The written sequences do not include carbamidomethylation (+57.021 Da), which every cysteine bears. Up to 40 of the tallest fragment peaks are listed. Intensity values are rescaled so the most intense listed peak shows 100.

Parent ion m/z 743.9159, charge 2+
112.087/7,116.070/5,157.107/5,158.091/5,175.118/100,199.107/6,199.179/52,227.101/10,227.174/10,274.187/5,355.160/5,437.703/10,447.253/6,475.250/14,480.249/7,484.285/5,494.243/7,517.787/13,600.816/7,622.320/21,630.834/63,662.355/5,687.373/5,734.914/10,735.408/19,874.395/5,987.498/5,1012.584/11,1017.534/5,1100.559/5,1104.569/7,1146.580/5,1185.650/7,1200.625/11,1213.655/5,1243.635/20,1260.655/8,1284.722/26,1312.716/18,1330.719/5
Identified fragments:
175.118: y1
274.187: y2
1012.584: y9
1260.655: y11
630.834: y11²⁺
687.373: y12²⁺
227.174: b2
475.250: b4
1100.559: b10
1213.655: b11
1312.716: b12
157.107: y1-H2O
158.091: y1-NH3
484.285: y4-NH3
1146.580: y10-NH3
1243.635: y11-NH3
622.320: y11-NH3²⁺
199.179: a2
447.253: a4
1185.650: a11
1284.722: a12
734.914: prec-H2O²⁺
735.408: prec-NH3²⁺
112.087: imm(R-NH3)
Proposed peptide: LIPEQQVGVNIVR with a sodium ion in place of a proton (+21.982 Da); the site is not settled
Posterior probability: 90%
Alternative assignments: none
Protein match: Chaperonin GroEL (groEL, A0A0K2G9S5)
Residues: 430-442
Observed mass: 1485.817 Da

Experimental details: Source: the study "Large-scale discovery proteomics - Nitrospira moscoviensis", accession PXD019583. The biological material was derived from Nitrospira moscoviensis. Sample details: run type: fraction series; strain: M-1; genome: NZ_CP011801.1; material: cells; medium: NOB mineral salts medium with nitrite; setting: membrane bioreactor, steady state; extract: soluble protein fraction, high pH reversed-phase fractionated; fraction: high pH fraction 6. Peptides were generated by digestion with trypsin. Mass spectrometer used: Q Exactive.